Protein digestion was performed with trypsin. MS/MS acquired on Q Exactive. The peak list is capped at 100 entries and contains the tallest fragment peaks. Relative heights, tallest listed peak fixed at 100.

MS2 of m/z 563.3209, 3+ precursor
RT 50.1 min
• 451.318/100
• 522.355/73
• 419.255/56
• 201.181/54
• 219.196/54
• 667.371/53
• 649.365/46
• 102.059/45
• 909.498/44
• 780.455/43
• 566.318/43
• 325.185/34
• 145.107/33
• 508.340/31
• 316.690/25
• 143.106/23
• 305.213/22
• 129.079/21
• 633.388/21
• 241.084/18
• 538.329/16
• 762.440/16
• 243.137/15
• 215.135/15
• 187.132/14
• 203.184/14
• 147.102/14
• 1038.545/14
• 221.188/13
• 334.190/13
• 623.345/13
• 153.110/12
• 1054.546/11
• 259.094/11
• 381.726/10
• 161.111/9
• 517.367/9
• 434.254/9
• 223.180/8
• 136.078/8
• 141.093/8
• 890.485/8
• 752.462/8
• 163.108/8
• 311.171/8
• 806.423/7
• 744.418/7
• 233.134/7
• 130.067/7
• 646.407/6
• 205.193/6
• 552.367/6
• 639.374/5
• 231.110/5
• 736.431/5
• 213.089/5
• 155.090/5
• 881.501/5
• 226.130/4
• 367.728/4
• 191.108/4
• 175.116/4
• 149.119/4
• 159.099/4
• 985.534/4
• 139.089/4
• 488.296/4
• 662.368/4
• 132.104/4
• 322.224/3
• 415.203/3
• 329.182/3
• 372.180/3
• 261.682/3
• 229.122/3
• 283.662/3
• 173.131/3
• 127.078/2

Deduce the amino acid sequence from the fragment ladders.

Precursor at m/z 563.3209 and 3+, hence neutral mass 1686.941 Da.

Take a proton (1.007) as the start and read the b series from the N-terminus:
b1 419.255: +418.248 = N with the terminal +304.21
b2 566.318: +147.063 = F
b3 667.371: +101.053 = T
b4 780.455: +113.084 = L/I
b5 909.498: +129.043 = E
b6 1038.545: +129.047 = E
Subtract the last b ion from the whole peptide (MH+, less water): 631.39 = a gap, left open

Together the steps give [+304.2054]-NFTLEE[631.39], with each open stretch written as its mass. Leu and Ile weigh the same, so both are written L.

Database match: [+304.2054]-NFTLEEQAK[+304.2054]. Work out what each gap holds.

631.39: QAK[+304.2054], 631.396 by calculation
Peptide mass: 1686.940 Da (calculated).

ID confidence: almost certain
Peak annotations:
mz,ion
451.318,y1+
522.355,y2+
419.255,b1+
667.371,b3+
649.365,b3-H2O+
909.498,b5+
780.455,b4+
566.318,b2+
305.213,whole tag
633.388,y3-NH3+
538.329,a2+
762.440,b4-H2O+
1038.545,b6+
259.094,int EE
890.485,y5-H2O+
752.462,a4+
639.374,a3+
881.501,a5+
261.682,y2++